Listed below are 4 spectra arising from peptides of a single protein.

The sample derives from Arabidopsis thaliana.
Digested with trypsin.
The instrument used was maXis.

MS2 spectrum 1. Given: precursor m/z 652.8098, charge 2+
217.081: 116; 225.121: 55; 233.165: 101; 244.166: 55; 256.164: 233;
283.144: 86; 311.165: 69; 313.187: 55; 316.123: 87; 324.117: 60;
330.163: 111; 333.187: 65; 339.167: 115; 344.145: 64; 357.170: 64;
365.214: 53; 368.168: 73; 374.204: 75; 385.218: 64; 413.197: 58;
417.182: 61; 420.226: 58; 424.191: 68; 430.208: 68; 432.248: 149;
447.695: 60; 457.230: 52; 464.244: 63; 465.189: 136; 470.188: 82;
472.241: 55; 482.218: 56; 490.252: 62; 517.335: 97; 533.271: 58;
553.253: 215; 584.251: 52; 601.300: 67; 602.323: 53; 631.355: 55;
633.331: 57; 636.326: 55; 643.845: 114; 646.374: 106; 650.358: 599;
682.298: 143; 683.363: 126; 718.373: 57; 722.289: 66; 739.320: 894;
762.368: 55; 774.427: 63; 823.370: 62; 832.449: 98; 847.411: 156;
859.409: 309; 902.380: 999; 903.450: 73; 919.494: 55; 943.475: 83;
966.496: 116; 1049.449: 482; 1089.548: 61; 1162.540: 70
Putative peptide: AALFYGEAC[Carbamidomethyl]FR - 99%
Peak assignments:
217.081: 116 unassigned; 225.121: 55 unassigned; 233.165: 101 unassigned; 244.166: 55 unassigned; 256.164: 233 b3;
283.144: 86 unassigned; 311.165: 69 unassigned; 313.187: 55 unassigned; 316.123: 87 unassigned; 324.117: 60 unassigned;
330.163: 111 unassigned; 333.187: 65 unassigned; 339.167: 115 unassigned; 344.145: 64 unassigned; 357.170: 64 unassigned;
365.214: 53 unassigned; 368.168: 73 unassigned; 374.204: 75 unassigned; 385.218: 64 b4-H2O; 413.197: 58 unassigned;
417.182: 61 unassigned; 420.226: 58 unassigned; 424.191: 68 unassigned; 430.208: 68 unassigned; 432.248: 149 unassigned;
447.695: 60 unassigned; 457.230: 52 unassigned; 464.244: 63 unassigned; 465.189: 136 y3-NH3; 470.188: 82 unassigned;
472.241: 55 unassigned; 482.218: 56 y3; 490.252: 62 unassigned; 517.335: 97 unassigned; 533.271: 58 unassigned;
553.253: 215 y4; 584.251: 52 unassigned; 601.300: 67 unassigned; 602.323: 53 unassigned; 631.355: 55 unassigned;
633.331: 57 unassigned; 636.326: 55 unassigned; 643.845: 114 unassigned; 646.374: 106 unassigned; 650.358: 599 unassigned;
682.298: 143 y5; 683.363: 126 unassigned; 718.373: 57 unassigned; 722.289: 66 y6-NH3; 739.320: 894 y6;
762.368: 55 unassigned; 774.427: 63 unassigned; 823.370: 62 unassigned; 832.449: 98 unassigned; 847.411: 156 unassigned;
859.409: 309 unassigned; 902.380: 999 y7; 903.450: 73 unassigned; 919.494: 55 unassigned; 943.475: 83 unassigned;
966.496: 116 unassigned; 1049.449: 482 y8; 1089.548: 61 unassigned; 1162.540: 70 y9

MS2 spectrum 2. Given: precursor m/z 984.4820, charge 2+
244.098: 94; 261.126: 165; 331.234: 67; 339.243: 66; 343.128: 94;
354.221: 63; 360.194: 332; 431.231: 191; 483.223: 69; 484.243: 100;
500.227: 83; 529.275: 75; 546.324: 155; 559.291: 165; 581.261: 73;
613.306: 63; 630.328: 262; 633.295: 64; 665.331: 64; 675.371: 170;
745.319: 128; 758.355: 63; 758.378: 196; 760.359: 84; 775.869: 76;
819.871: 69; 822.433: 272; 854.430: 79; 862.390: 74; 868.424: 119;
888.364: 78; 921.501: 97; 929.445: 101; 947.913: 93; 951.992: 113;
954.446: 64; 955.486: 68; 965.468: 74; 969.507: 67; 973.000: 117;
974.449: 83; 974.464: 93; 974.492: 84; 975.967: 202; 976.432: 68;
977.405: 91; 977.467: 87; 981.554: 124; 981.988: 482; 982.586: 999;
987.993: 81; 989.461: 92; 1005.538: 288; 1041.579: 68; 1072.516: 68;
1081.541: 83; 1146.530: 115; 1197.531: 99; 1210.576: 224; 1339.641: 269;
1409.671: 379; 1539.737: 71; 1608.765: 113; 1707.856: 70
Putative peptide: LM[Oxidation]VAQAQEC[Carbamidomethyl]VFENTIAK - 99%
Peak assignments:
244.098: 94 unassigned; 261.126: 165 b2; 331.234: 67 y3; 339.243: 66 unassigned; 343.128: 94 unassigned;
354.221: 63 unassigned; 360.194: 332 b3; 431.231: 191 b4; 483.223: 69 unassigned; 484.243: 100 unassigned;
500.227: 83 unassigned; 529.275: 75 unassigned; 546.324: 155 y5; 559.291: 165 b5; 581.261: 73 unassigned;
613.306: 63 b6-NH3; 630.328: 262 b6; 633.295: 64 unassigned; 665.331: 64 unassigned; 675.371: 170 y6;
745.319: 128 unassigned; 758.355: 63 unassigned; 758.378: 196 b7; 760.359: 84 y13-H2O(2+); 775.869: 76 unassigned;
819.871: 69 unassigned; 822.433: 272 y7; 854.430: 79 y15(2+); 862.390: 74 unassigned; 868.424: 119 unassigned;
888.364: 78 unassigned; 921.501: 97 y8; 929.445: 101 unassigned; 947.913: 93 unassigned; 951.992: 113 unassigned;
954.446: 64 unassigned; 955.486: 68 unassigned; 965.468: 74 unassigned; 969.507: 67 unassigned; 973.000: 117 unassigned;
974.449: 83 unassigned; 974.464: 93 unassigned; 974.492: 84 unassigned; 975.967: 202 precursor-NH3(2+); 976.432: 68 unassigned;
977.405: 91 unassigned; 977.467: 87 unassigned; 981.554: 124 unassigned; 981.988: 482 unassigned; 982.586: 999 unassigned;
987.993: 81 unassigned; 989.461: 92 unassigned; 1005.538: 288 unassigned; 1041.579: 68 unassigned; 1072.516: 68 unassigned;
1081.541: 83 y9; 1146.530: 115 b10; 1197.531: 99 unassigned; 1210.576: 224 y10; 1339.641: 269 unassigned;
1409.671: 379 y12; 1539.737: 71 unassigned; 1608.765: 113 y14; 1707.856: 70 y15

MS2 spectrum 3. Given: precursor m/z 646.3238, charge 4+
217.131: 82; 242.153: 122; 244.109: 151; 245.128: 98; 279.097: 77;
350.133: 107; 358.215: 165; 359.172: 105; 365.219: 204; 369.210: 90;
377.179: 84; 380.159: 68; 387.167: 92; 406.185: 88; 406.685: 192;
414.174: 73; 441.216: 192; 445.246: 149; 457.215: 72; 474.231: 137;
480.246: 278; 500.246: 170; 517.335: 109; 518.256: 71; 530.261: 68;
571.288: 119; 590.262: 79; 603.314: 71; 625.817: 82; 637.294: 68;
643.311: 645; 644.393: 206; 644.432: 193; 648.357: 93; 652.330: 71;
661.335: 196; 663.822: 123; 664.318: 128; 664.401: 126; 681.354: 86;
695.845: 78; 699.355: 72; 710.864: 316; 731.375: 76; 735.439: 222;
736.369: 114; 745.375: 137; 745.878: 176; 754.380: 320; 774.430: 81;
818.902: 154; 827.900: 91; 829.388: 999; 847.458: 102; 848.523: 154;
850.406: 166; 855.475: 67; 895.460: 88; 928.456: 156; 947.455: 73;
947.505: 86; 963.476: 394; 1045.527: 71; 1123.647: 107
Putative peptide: FPISPDKDHVNAVSFVWYDAFK - 99%
Peak assignments:
217.131: 82 a2; 242.153: 122 unassigned; 244.109: 151 unassigned; 245.128: 98 b2; 279.097: 77 int(YD);
350.133: 107 int(YDA); 358.215: 165 b3; 359.172: 105 unassigned; 365.219: 204 y3; 369.210: 90 unassigned;
377.179: 84 unassigned; 380.159: 68 unassigned; 387.167: 92 unassigned; 406.185: 88 y6-H2O(2+); 406.685: 192 y6-NH3(2+);
414.174: 73 unassigned; 441.216: 192 b12(3+); 445.246: 149 b4; 457.215: 72 unassigned; 474.231: 137 unassigned;
480.246: 278 y4; 500.246: 170 unassigned; 517.335: 109 unassigned; 518.256: 71 unassigned; 530.261: 68 unassigned;
571.288: 119 unassigned; 590.262: 79 unassigned; 603.314: 71 unassigned; 625.817: 82 b11(2+); 637.294: 68 unassigned;
643.311: 645 y5; 644.393: 206 unassigned; 644.432: 193 unassigned; 648.357: 93 unassigned; 652.330: 71 b12-H2O(2+);
661.335: 196 b12(2+); 663.822: 123 unassigned; 664.318: 128 unassigned; 664.401: 126 unassigned; 681.354: 86 unassigned;
695.845: 78 unassigned; 699.355: 72 unassigned; 710.864: 316 b13(2+); 731.375: 76 unassigned; 735.439: 222 unassigned;
736.369: 114 unassigned; 745.375: 137 b14-H2O(2+); 745.878: 176 b14-NH3(2+); 754.380: 320 b14(2+); 774.430: 81 unassigned;
818.902: 154 b15-H2O(2+); 827.900: 91 b15(2+); 829.388: 999 y6; 847.458: 102 unassigned; 848.523: 154 unassigned;
850.406: 166 unassigned; 855.475: 67 unassigned; 895.460: 88 unassigned; 928.456: 156 y7; 947.455: 73 unassigned;
947.505: 86 unassigned; 963.476: 394 y16(2+); 1045.527: 71 unassigned; 1123.647: 107 unassigned

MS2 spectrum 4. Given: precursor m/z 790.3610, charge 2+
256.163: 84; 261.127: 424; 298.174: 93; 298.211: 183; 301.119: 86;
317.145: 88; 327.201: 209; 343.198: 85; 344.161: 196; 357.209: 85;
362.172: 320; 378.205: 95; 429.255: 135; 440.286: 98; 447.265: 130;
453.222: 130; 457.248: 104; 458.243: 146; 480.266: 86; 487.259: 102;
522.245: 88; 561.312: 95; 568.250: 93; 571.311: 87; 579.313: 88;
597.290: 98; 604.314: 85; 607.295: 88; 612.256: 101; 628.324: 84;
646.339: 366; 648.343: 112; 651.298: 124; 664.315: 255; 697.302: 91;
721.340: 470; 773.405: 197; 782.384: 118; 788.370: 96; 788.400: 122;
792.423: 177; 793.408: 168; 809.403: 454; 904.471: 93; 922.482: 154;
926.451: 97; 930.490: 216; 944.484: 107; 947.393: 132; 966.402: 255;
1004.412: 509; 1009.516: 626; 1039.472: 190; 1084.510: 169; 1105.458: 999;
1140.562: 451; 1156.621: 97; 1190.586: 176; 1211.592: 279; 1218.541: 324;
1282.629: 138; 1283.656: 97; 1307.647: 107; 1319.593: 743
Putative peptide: LM[Oxidation]TITGSYEDMFR - 99%
Peak assignments:
256.163: 84 unassigned; 261.127: 424 b2; 298.174: 93 b3-CH4SO; 298.211: 183 unassigned; 301.119: 86 unassigned;
317.145: 88 unassigned; 327.201: 209 unassigned; 343.198: 85 unassigned; 344.161: 196 b3-H2O; 357.209: 85 unassigned;
362.172: 320 b3; 378.205: 95 unassigned; 429.255: 135 unassigned; 440.286: 98 unassigned; 447.265: 130 unassigned;
453.222: 130 y3; 457.248: 104 b4-H2O; 458.243: 146 unassigned; 480.266: 86 unassigned; 487.259: 102 unassigned;
522.245: 88 unassigned; 561.312: 95 unassigned; 568.250: 93 y4; 571.311: 87 unassigned; 579.313: 88 unassigned;
597.290: 98 unassigned; 604.314: 85 unassigned; 607.295: 88 unassigned; 612.256: 101 unassigned; 628.324: 84 unassigned;
646.339: 366 unassigned; 648.343: 112 unassigned; 651.298: 124 y11-H2O(2+); 664.315: 255 unassigned; 697.302: 91 y5;
721.340: 470 unassigned; 773.405: 197 unassigned; 782.384: 118 unassigned; 788.370: 96 unassigned; 788.400: 122 unassigned;
792.423: 177 unassigned; 793.408: 168 unassigned; 809.403: 454 unassigned; 904.471: 93 unassigned; 922.482: 154 unassigned;
926.451: 97 unassigned; 930.490: 216 unassigned; 944.484: 107 unassigned; 947.393: 132 y7; 966.402: 255 unassigned;
1004.412: 509 y8; 1009.516: 626 unassigned; 1039.472: 190 unassigned; 1084.510: 169 unassigned; 1105.458: 999 y9;
1140.562: 451 unassigned; 1156.621: 97 unassigned; 1190.586: 176 unassigned; 1211.592: 279 unassigned; 1218.541: 324 y10;
1282.629: 138 unassigned; 1283.656: 97 unassigned; 1307.647: 107 unassigned; 1319.593: 743 y11

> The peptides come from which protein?
Vacuolar-sorting protein BRO1 (BRO1, F4HXZ1).

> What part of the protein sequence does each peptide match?
FPISPDKDHVNAVSFVWYDAFK (86-107), LMVAQAQECVFENTIAK (193-209), AALFYGEACFR (255-265), LMTITGSYEDMFR (599-611).

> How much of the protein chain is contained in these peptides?
Of 846 residues, they cover 63 (7%).